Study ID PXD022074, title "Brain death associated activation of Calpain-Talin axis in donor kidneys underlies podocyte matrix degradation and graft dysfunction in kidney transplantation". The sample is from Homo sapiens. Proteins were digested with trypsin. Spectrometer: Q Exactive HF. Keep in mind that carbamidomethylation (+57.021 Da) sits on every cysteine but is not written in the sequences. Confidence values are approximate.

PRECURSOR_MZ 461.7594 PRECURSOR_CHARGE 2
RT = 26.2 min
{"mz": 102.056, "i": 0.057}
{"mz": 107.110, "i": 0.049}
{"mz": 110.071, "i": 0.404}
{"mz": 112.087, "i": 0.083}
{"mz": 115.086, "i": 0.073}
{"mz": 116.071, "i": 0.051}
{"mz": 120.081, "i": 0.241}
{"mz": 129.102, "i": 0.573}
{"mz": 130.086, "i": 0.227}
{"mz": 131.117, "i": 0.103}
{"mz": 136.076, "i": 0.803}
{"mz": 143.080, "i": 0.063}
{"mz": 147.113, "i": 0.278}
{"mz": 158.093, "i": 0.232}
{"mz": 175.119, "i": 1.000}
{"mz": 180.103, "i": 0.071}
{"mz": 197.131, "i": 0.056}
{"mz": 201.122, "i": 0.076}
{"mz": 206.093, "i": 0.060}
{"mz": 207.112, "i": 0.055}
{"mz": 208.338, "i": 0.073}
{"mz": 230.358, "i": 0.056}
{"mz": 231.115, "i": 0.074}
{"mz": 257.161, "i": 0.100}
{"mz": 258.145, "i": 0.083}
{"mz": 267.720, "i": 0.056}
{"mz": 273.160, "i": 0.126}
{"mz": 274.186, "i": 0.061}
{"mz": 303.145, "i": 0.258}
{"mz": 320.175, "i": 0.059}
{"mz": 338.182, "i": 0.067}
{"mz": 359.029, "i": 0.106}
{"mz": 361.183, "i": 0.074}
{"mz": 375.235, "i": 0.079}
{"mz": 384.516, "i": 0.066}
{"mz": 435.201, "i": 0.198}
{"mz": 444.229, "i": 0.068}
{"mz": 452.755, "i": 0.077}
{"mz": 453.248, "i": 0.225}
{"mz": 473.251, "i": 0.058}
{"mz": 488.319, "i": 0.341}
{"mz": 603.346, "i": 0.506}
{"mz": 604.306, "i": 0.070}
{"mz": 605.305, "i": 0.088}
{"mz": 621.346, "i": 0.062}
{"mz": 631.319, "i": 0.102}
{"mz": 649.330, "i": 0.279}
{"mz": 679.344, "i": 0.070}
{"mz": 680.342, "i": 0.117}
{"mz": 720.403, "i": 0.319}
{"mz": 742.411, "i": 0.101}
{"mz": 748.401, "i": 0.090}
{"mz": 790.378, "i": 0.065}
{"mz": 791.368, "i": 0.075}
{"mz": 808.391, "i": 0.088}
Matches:
  YRDLTVR, probability 99%
Elemental formula: C40H67N13O12
Monoisotopic mass: 921.5032 Da
Precursor error: +1.1 ppm
Backbone bonds with an ion: 5 of 6
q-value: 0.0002
Taxon: Homo sapiens
Residues whose order the peaks leave open: Y1-R2
Peak assignments:
{"mz": 102.056, "i": 0.057} unknown
{"mz": 107.110, "i": 0.049} unknown
{"mz": 110.071, "i": 0.404} unknown
{"mz": 112.087, "i": 0.083} imm. R-NH3
{"mz": 115.086, "i": 0.073} unknown
{"mz": 116.071, "i": 0.051} unknown
{"mz": 120.081, "i": 0.241} unknown
{"mz": 129.102, "i": 0.573} unknown
{"mz": 130.086, "i": 0.227} unknown
{"mz": 131.117, "i": 0.103} unknown
{"mz": 136.076, "i": 0.803} imm. Y
{"mz": 143.080, "i": 0.063} unknown
{"mz": 147.113, "i": 0.278} unknown
{"mz": 158.093, "i": 0.232} y1-NH3
{"mz": 175.119, "i": 1.000} y1
{"mz": 180.103, "i": 0.071} unknown
{"mz": 197.131, "i": 0.056} unknown
{"mz": 201.122, "i": 0.076} int TV
{"mz": 206.093, "i": 0.060} unknown
{"mz": 207.112, "i": 0.055} unknown
{"mz": 208.338, "i": 0.073} unknown
{"mz": 230.358, "i": 0.056} unknown
{"mz": 231.115, "i": 0.074} unknown
{"mz": 257.161, "i": 0.100} y2-NH3
{"mz": 258.145, "i": 0.083} unknown
{"mz": 267.720, "i": 0.056} unknown
{"mz": 273.160, "i": 0.126} unknown
{"mz": 274.186, "i": 0.061} y2
{"mz": 303.145, "i": 0.258} b2-NH3
{"mz": 320.175, "i": 0.059} b2
{"mz": 338.182, "i": 0.067} unknown
{"mz": 359.029, "i": 0.106} unknown
{"mz": 361.183, "i": 0.074} unknown
{"mz": 375.235, "i": 0.079} y3
{"mz": 384.516, "i": 0.066} unknown
{"mz": 435.201, "i": 0.198} b3
{"mz": 444.229, "i": 0.068} unknown
{"mz": 452.755, "i": 0.077} precursor-H2O^2+
{"mz": 453.248, "i": 0.225} precursor-NH3^2+
{"mz": 473.251, "i": 0.058} unknown
{"mz": 488.319, "i": 0.341} y4
{"mz": 603.346, "i": 0.506} y5
{"mz": 604.306, "i": 0.070} unknown
{"mz": 605.305, "i": 0.088} unknown
{"mz": 621.346, "i": 0.062} unknown
{"mz": 631.319, "i": 0.102} b5-H2O
{"mz": 649.330, "i": 0.279} b5
{"mz": 679.344, "i": 0.070} unknown
{"mz": 680.342, "i": 0.117} unknown
{"mz": 720.403, "i": 0.319} a6
{"mz": 742.411, "i": 0.101} unknown
{"mz": 748.401, "i": 0.090} b6
{"mz": 790.378, "i": 0.065} unknown
{"mz": 791.368, "i": 0.075} unknown
{"mz": 808.391, "i": 0.088} unknown